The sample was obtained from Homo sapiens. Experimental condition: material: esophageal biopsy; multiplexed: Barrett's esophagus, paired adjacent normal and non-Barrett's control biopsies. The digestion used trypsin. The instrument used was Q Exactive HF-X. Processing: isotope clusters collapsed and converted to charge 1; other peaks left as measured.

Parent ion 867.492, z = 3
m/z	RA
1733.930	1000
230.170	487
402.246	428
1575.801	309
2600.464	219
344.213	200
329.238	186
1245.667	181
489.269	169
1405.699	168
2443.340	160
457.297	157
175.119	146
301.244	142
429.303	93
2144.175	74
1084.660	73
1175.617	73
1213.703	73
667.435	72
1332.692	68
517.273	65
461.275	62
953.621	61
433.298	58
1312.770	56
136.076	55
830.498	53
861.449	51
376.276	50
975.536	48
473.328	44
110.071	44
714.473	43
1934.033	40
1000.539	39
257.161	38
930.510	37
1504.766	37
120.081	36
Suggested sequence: [TMT6plex]-NLPIYSEEIVEMYK[TMT6plex]GK[TMT6plex]
Certainty: 0.99
Mods: a TMT 6/10/11-plex tag on the N-terminus, a TMT 6/10/11-plex tag on K14 and a TMT 6/10/11-plex tag on K16
Chemical formula: C111[13C]12H197N22[15N]3O33S
Matched intensity: 35%
Residues the ladder does not order: P3-I4, S6-E8, Y13-K14
Interpreted peaks: 376.276 y1 | 433.298 y2 | 953.621 y4 | 1084.660 y5 | 1213.703 y6 | 1312.770 y7 | 1934.033 y12 | 2144.175 y14 | 344.213 b1 | 457.297 b2 | 667.435 b4 | 830.498 b5 | 1175.617 b8 | 429.303 a2 | 2600.464 precursor | 136.076 imm. Y | 230.170 intact tag